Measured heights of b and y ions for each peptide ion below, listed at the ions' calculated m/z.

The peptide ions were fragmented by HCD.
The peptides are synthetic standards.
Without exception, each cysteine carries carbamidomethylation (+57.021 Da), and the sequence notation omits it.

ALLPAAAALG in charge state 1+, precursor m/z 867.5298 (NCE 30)
  185.128 (28) b(2)
  189.123 (8) y(2)
  298.213 (28) b(3)
  395.265 (14) b(4)
  466.302 (28) b(5)
  537.340 (48) b(6)
  570.325 (90) y(7)
  608.377 (68) b(7)
  679.414 (100) b(8)
  683.409 (12) y(8)
  792.498 (6) b(9)

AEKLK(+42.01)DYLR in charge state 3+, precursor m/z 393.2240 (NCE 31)
  175.119 (39) y(1)
  201.087 (10) b(2)
  288.203 (29) y(2)
  329.182 (2) b(3)
  368.703 (4) y(5)(2+)
  425.245 (6) y(6)(2+)
  442.266 (13) b(4)
  451.266 (68) y(3)
  489.293 (57) y(7)(2+)
  553.814 (9) y(8)(2+)
  566.293 (87) y(4)
  612.372 (1) b(5)
  727.398 (4) b(6)
  736.399 (89) y(5)
  849.483 (100) y(6)

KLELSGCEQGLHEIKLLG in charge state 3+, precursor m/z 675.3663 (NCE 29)
  189.123 (69) y(2)
  242.186 (31) b(2)
  302.207 (9) y(3)
  371.229 (27) b(3)
  405.248 (35) y(7)(2+)
  430.302 (22) y(4)
  484.313 (27) b(4)
  490.300 (7) y(9)(2+)
  523.253 (4) b(9)(2+)
  543.386 (13) y(5)
  551.763 (7) b(10)(2+)
  554.330 (5) y(10)(2+)
  571.345 (11) b(5)
  628.366 (4) b(6)
  672.429 (13) y(6)
  676.835 (53) b(12)(2+)
  698.866 (4) y(12)(2+)
  727.377 (24) y(13)(2+)
  741.356 (64) b(13)(2+)
  770.893 (36) y(14)(2+)
  788.397 (9) b(7)
  797.898 (100) b(14)(2+)
  809.488 (24) y(7)
  827.435 (24) y(15)(2+)
  861.946 (60) b(15)(2+)
  891.956 (42) y(16)(2+)
  917.440 (15) b(8)
  918.488 (67) b(16)(2+)
  948.498 (27) y(17)(2+)
  979.594 (7) y(9)
  1045.498 (5) b(9)
  1102.520 (9) b(10)
  1107.652 (4) y(10)
  1215.604 (9) b(11)

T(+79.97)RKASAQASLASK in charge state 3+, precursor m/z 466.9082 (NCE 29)
  147.113 (27) y(1)
  234.145 (33) y(2)
  253.153 (3) y(5)(2+)
  288.671 (3) y(6)(2+)
  305.182 (29) y(3)
  352.701 (4) y(7)(2+)
  388.219 (3) y(8)(2+)
  418.266 (16) y(4)
  467.254 (7) y(10)(2+)
  505.298 (57) y(5)
  576.335 (100) y(6)
  704.394 (21) y(7)
  775.431 (5) y(8)
  862.463 (2) y(9)

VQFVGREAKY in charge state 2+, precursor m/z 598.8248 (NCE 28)
  182.081 (9) y(1)
  228.134 (67) b(2)
  310.176 (8) y(2)
  375.203 (20) b(3)
  381.213 (6) y(3)
  474.271 (2) b(4)
  485.261 (15) y(8)(2+)
  508.288 (12) b(9)(2+)
  549.291 (23) y(9)(2+)
  666.357 (2) y(5)
  687.394 (1) b(6)
  723.378 (26) y(6)
  816.436 (9) b(7)
  822.447 (29) y(7)
  887.473 (19) b(8)
  969.515 (100) y(8)
  1015.568 (5) b(9)
  1097.574 (3) y(9)

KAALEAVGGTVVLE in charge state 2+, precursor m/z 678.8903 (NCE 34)
  148.060 (62) y(1)
  200.139 (2) b(2)
  261.145 (100) y(2)
  271.176 (3) b(3)
  342.208 (3) b(7)(2+)
  360.213 (7) y(3)
  370.719 (3) b(8)(2+)
  384.261 (7) b(4)
  399.229 (4) b(9)(2+)
  449.753 (15) b(10)(2+)
  499.287 (4) b(11)(2+)
  513.303 (11) b(5)
  548.822 (1) b(12)(2+)
  584.340 (15) b(6)
  605.364 (5) b(13)(2+)
  683.409 (34) b(7)
  740.430 (8) b(8)
  797.452 (12) b(9)
  898.499 (49) b(10)
  997.568 (64) b(11)
  1096.636 (39) b(12)

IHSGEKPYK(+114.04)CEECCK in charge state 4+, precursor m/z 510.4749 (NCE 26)
  147.113 (4) y(1)
  251.150 (49) b(2)
  298.612 (1) y(4)(2+)
  307.143 (6) y(2)
  326.674 (5) b(6)(2+)
  338.182 (4) b(3)
  375.201 (2) b(7)(2+)
  385.537 (2) b(9)(3+)
  395.204 (1) b(4)
  438.880 (5) b(10)(3+)
  443.149 (3) y(6)(2+)
  456.732 (4) b(8)(2+)
  463.186 (19) y(9)(3+)
  467.174 (35) y(3)
  481.894 (9) b(11)(3+)
  524.246 (17) b(5)
  524.909 (12) b(12)(3+)
  564.218 (6) y(7)(2+)
  567.906 (5) y(12)(3+)
  577.801 (2) b(9)(2+)
  596.217 (32) y(4)
  596.917 (100) y(13)(3+)
  631.596 (2) b(14)(3+)
  642.603 (82) y(14)(3+)
  645.749 (5) y(8)(2+)
  652.341 (9) b(6)
  657.817 (3) b(10)(2+)
  694.276 (43) y(9)(2+)
  722.338 (3) b(11)(2+)
  725.259 (13) y(5)
  758.323 (3) y(10)(2+)
  786.859 (1) b(12)(2+)
  822.844 (3) y(11)(2+)
  851.355 (3) y(12)(2+)
  866.875 (1) b(13)(2+)
  885.290 (8) y(6)

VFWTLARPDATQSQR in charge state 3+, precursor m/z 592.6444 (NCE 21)
  247.144 (21) b(2)
  433.223 (3) b(3)
  437.750 (2) b(7)(2+)
  529.771 (4) y(9)(2+)
  534.271 (2) b(4)
  565.289 (20) y(10)(2+)
  621.831 (15) y(11)(2+)
  647.355 (1) b(5)
  672.355 (36) y(12)(2+)
  765.395 (100) y(13)(2+)
  838.929 (8) y(14)(2+)
  902.433 (3) y(8)

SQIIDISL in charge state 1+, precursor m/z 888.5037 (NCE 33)
  216.098 (100) b(2)
  219.134 (4) y(2)
  329.182 (85) b(3)
  442.266 (12) b(4)
  557.293 (33) b(5)
  670.377 (6) b(6)